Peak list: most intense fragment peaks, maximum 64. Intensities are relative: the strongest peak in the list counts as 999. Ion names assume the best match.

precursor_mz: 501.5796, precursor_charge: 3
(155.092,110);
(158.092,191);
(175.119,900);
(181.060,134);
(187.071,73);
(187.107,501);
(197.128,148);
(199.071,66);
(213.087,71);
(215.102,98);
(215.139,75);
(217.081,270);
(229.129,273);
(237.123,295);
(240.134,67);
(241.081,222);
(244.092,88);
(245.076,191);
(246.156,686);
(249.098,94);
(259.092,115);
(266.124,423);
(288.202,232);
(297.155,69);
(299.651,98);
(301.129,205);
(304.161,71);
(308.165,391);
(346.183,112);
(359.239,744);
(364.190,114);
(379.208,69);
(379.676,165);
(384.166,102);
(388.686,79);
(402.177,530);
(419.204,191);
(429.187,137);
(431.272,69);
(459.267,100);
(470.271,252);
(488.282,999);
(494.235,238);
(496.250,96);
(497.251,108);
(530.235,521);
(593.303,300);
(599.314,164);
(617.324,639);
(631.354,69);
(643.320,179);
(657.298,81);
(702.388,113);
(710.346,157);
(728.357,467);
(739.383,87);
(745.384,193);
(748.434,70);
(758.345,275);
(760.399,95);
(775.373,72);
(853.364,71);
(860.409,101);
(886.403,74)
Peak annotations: 158.09 (y1-NH3), 175.12 (y1), 229.13 (y2-NH3), 237.12 (a2), 241.08 (internal EQ(deam)-H2O), 244.09 (internal DQ), 246.16 (y2), 259.09 (internal EQ(deam)), 266.12 (internal HQ), 301.13 (internal YH), 359.24 (y3), 364.19 (y6-H2O^2), 379.21 (internal HQI), 379.68 (b6^2), 384.17 (b3-H2O), 402.18 (b3), 429.19 (internal YHQ), 470.27 (y4-H2O), 488.28 (y4), 494.24 (internal HQID), 530.24 (b4), 599.31 (y5-H2O), 617.32 (y5), 643.32 (b5), 728.36 (y6-NH3), 745.38 (y6), 758.35 (b6), 860.41 (y7), 886.40 (b7)
Possible peptides:
- TYHQIDQEQ(deam)IAR: 99%
Modifications: deamidation on Q9
Theoretical neutral mass: 1501.7161 Da
Precursor mass error: +0.6 ppm
Stretches of unproven order: T1-H3

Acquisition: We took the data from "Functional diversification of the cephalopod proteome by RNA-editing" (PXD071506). The study covers Homo sapiens and Doryteuthis pealeii. Digestion of the proteins employed trypsin. Setup: Orbitrap Exploris 480, HCD.